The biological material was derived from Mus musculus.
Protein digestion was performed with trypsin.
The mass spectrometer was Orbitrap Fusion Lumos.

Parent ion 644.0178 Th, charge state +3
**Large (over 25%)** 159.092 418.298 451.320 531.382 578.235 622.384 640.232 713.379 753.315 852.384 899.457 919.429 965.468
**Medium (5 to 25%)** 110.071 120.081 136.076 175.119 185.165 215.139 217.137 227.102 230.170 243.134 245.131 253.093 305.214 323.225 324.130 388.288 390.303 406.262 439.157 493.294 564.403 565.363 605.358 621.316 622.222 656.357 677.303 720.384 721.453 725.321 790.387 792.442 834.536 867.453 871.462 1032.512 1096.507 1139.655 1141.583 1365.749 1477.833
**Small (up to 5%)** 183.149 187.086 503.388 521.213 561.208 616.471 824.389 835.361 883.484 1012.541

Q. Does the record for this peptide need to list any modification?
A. Reportable modification: yes; a TMTpro tag on K15.

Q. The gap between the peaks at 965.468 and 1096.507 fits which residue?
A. The peaks are 131.039 apart, matching methionine (M) with residue mass 131.040.

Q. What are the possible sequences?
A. DHADSNIVIMLVGNK(tmtpro)
Match probability: 99%

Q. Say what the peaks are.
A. 110.071 -> Imm-H; 217.137 -> int(IM-CO); 245.131 -> int(IM); 253.093 -> b2; 305.214 -> intact tag; 324.130 -> b3; 439.157 -> b4; 451.320 -> y1; 565.363 -> y2; 605.358 -> y3-NH3; 622.222 -> b6-H2O; 622.384 -> y3; 640.232 -> b6; 721.453 -> y4; 725.321 -> a7; 753.315 -> b7; 824.389 -> a8; 834.536 -> y5; 835.361 -> b8-NH3; 852.384 -> b8; 965.468 -> b9; 1096.507 -> b10

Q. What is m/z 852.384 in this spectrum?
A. The peak at m/z 852.384 is assigned to b8, which represents the first 8 residues (DHADSNIV), charge 1+.

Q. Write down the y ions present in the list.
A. y1, y2, y3, y4 and y5.

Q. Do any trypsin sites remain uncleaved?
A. No site was missed.

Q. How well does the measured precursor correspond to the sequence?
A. Error in ppm: +0.1 (calculated m/z 644.0178).